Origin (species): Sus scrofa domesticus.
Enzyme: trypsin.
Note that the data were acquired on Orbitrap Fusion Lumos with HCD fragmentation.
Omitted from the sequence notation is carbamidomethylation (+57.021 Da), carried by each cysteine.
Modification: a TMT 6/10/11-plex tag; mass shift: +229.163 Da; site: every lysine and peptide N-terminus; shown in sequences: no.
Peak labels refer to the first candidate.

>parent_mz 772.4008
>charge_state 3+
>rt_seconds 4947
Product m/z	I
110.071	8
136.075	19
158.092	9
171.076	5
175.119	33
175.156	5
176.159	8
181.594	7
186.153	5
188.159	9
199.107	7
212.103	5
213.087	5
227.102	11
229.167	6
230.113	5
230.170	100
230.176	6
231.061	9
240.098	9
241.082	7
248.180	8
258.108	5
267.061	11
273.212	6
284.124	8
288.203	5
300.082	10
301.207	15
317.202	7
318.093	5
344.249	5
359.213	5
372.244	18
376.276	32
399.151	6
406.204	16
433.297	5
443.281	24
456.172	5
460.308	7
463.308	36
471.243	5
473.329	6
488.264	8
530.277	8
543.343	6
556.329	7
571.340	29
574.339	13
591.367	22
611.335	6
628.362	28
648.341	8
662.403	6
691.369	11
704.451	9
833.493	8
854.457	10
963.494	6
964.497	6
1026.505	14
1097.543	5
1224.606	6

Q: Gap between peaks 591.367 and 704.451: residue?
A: The difference is 113.084, which corresponds to leucine or isoleucine (L/I), residue mass 113.084.

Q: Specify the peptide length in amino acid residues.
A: A total of 18 residues.

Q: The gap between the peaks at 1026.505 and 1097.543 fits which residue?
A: The spacing of 71.038 matches alanine (A), whose residue mass is 71.037.

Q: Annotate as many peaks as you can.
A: 230.170 [tag ion]; 273.212 [a1]; 284.124 [int. GPE]; 301.207 [b1]; 344.249 [a2]; 372.244 [b2]; 376.276 [y1]; 399.151 [int. PEGD]; 443.281 [b3]; 463.308 [y2]; 543.343 [a4]; 571.340 [b4]; 574.339 [y3-17]; 591.367 [y3]; 611.335 [b5-17]; 628.362 [b5]; 704.451 [y4]; 833.493 [y5]; 854.457 [b7]; 1026.505 [b9]; 1097.543 [b10]

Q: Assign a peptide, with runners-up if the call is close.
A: AAAQGPEGDAQEQELQSK (firm, 99%)

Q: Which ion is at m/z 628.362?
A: You are looking at b5 at m/z 628.362, which corresponds to the first 5 residues (AAAQG), charge 1+.